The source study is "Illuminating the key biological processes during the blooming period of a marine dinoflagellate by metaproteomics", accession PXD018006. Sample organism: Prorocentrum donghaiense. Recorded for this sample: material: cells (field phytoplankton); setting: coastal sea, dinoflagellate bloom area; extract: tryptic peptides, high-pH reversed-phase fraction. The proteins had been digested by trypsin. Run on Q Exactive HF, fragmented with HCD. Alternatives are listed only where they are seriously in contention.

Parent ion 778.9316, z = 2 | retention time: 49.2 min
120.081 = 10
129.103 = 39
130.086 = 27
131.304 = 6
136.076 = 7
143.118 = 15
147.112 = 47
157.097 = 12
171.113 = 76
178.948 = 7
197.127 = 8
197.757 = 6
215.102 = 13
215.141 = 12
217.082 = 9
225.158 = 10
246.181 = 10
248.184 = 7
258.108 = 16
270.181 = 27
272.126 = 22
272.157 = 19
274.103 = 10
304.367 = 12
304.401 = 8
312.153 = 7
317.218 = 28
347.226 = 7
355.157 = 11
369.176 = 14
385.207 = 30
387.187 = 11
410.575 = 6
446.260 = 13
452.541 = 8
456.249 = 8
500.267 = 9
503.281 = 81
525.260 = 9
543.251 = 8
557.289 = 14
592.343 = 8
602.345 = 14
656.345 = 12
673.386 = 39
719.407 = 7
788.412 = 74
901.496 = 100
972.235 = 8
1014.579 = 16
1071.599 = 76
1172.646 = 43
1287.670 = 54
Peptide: LGVDTGLLDAVGEAVK
P(correct): 99%
Modified residues: none; Error: +1.9 ppm; Matched intensity: 79%; Bonds covered: 14 of 15; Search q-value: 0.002; Source protein: Delta-aminolevulinic acid dehydratase (PCOR1329_LOCUS72525, A0ABN9X1D5); Position in protein: 286-301; Neutral mass: 1555.849 Da; Order taken from the database: L1-G2
What each peak is: [(129.103, "y1-H2O"), (130.086, "y1-NH3"), (143.118, "a2"), (147.112, "y1"), (157.097, "internal GV"), (171.113, "b2"), (215.102, "internal VD"), (217.082, "internal DT"), (246.181, "y2"), (258.108, "internal GEA"), (270.181, "b3"), (272.126, "internal GVD"), (274.103, "internal DTG"), (317.218, "y3"), (385.207, "b4"), (387.187, "internal DTGL"), (446.260, "y4"), (503.281, "y5"), (525.260, "b6-H2O"), (602.345, "y6"), (673.386, "y7"), (788.412, "y8"), (901.496, "y9"), (1014.579, "y10"), (1071.599, "y11"), (1172.646, "y12"), (1287.670, "y13")]